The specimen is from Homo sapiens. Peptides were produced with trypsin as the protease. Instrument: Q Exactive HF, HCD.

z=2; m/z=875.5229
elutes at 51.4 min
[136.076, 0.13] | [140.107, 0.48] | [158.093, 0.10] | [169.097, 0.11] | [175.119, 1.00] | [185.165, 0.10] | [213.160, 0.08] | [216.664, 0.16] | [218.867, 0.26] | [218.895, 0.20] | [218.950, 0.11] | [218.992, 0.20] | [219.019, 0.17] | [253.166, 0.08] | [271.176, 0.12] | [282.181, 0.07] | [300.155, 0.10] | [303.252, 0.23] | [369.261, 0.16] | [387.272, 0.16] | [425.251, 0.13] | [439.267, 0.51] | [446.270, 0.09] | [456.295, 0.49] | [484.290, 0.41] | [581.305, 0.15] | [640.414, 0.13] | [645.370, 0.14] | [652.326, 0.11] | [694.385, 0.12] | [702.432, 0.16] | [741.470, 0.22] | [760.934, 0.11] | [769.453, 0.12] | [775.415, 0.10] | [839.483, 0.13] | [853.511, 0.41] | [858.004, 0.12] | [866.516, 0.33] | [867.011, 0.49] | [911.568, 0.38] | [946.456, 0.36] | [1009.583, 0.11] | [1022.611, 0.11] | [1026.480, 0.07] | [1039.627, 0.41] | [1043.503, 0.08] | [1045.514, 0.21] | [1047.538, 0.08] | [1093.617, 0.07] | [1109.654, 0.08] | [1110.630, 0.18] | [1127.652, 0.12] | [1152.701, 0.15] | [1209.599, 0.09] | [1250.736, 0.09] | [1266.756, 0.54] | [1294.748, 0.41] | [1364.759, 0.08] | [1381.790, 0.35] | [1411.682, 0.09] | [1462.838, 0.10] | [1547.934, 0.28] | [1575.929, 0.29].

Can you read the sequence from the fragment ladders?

The precursor, m/z 875.5229 with charge state 2+, has neutral mass 1749.031 Da.

y series | from C-terminus | start H2O + H+ (19.018):
y1 175.119: +156.101 = R
y? 456.295: +281.176 = an open gap
y? 640.414: +184.119 = tentatively A + L/I, order unknown
y? 741.470: +101.056 = T
y? 911.568: +170.098 = tentatively A + V, or G + L/I, order unknown
y? 1039.627: +128.059 = Q
y? 1152.701: +113.074 = L/I
y? 1266.756: +114.055 = N
y? 1381.790: +115.034 = D
From the last y ion up to MH+: 368.25 = an open gap

The b series is read from the N-terminus and starts from a proton (1.007):
b2 213.160: +212.153 = tentatively L/I + V, order unknown
b3 369.261: +156.101 = R
b4 484.290: +115.029 = D
b? 839.483: +355.193 = an open gap
b? 1009.583: +170.100 = tentatively A + V, or G + L/I, order unknown
b? 1110.630: +101.047 = T
b? 1294.748: +184.118 = tentatively A + L/I, order unknown
b? 1462.838: +168.090 = tentatively A + P, order unknown
b? 1575.929: +113.091 = L/I
From the end of the b ladder to the whole peptide (MH+, less water): 156.10 = R

Partial sequence: <212.153>RDNLQ<170.100>T<184.118><168.090>LR. I and L are not distinguished.

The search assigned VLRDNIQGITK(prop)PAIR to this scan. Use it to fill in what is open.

212.153 Da is VL, whose residues add up to 212.152.
170.100 Da is GI, whose residues add up to 170.106.
184.118 Da is K(prop), whose residues add up to 184.121.
168.090 Da is PA, whose residues add up to 168.090.
Total: 1749.026 Da calculated, 1749.031 Da from the precursor.

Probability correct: 0.90
Matched peaks: 158.093 y1-NH3, 169.097 internal PA, 175.119 y1, 185.165 a2, 213.160 b2, 271.176 y2-NH3, 282.181 internal K(prop)P, 369.261 b3, 439.267 y4-NH3, 456.295 y4, 484.290 b4, 581.305 b5-NH3, 640.414 y5, 694.385 b6-NH3, 741.470 y6, 760.934 y13-NH3++, 769.453 y13++, 839.483 b7, 866.516 precursor-H2O++, 867.011 precursor-NH3++, 911.568 y8, 1009.583 b9, 1022.611 y9-NH3, 1039.627 y9, 1093.617 b10-NH3, 1110.630 b10, 1152.701 y10, 1266.756 y11, 1294.748 b11, 1364.759 y12-NH3, 1381.790 y12, 1462.838 b13, 1547.934 a14, 1575.929 b14